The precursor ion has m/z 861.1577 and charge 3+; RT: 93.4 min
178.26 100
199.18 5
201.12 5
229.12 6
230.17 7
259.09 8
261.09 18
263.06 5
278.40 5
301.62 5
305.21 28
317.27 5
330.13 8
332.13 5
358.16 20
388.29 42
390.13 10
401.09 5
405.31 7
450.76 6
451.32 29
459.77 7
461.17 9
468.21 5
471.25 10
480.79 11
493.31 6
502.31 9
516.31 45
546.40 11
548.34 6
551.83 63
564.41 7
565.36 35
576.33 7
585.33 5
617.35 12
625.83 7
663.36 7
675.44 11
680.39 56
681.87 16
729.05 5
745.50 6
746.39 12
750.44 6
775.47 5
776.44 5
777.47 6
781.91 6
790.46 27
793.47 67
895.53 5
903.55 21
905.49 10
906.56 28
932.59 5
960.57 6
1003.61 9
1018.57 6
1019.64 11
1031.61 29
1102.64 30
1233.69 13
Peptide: K[TMTpro]IEDLGAAMEEALILDNK[TMTpro]
Chance of being right: 90%
Alternative assignments: [TMTpro]-KIEDLGAAMEEALILDNK[TMTpro] (prob. 10%)
Elemental formula: C101[13C]14H195N23[15N]4O36S
Share of listed intensity explained: 71%
Cleavages seen: 16 of 17
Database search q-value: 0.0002
Neutral mass: 2580.451 Da
Fragment matches under the best match:
178.26 100 ?
199.18 5 ?
201.12 5 DL-CO internal
229.12 6 DL internal
230.17 7 ?
259.09 8 EE internal
261.09 18 ME internal
263.06 5 ?
278.40 5 ?
301.62 5 ?
305.21 28 intact tag
317.27 5 ?
330.13 8 EEA internal
332.13 5 AME internal
358.16 20 IED internal
388.29 42 ?
390.13 10 MEE internal
401.09 5 ?
405.31 7 a1
450.76 6 ?
451.32 29 y1
459.77 7 ?
461.17 9 AMEE internal
468.21 5 ?
471.25 10 IEDL internal
480.79 11 b6++
493.31 6 ?
502.31 9 ?
516.31 45 b7++
546.40 11 b2
548.34 6 y2-NH3
551.83 63 b8++
564.41 7 ?
565.36 35 y2
576.33 7 ?
585.33 5 ?
617.35 12 b9++
625.83 7 ?
663.36 7 y3-NH3
675.44 11 b3
680.39 56 y3
681.87 16 b10++
729.05 5 ?
745.50 6 ?
746.39 12 b11++
750.44 6 ?
775.47 5 y4-H2O
776.44 5 y4-NH3
777.47 6 ?
781.91 6 b12++
790.46 27 b4
793.47 67 y4
895.53 5 ?
903.55 21 b5
905.49 10 ?
906.56 28 y5
932.59 5 ?
960.57 6 b6
1003.61 9 a7
1018.57 6 ?
1019.64 11 y6
1031.61 29 b7
1102.64 30 b8
1233.69 13 b9

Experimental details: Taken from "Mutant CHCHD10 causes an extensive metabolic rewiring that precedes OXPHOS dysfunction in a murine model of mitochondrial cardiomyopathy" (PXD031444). The sample was taken from Mus musculus. Sample details: material: heart. Cleaved with trypsin. Instrument and fragmentation method: Orbitrap Fusion Lumos, HCD.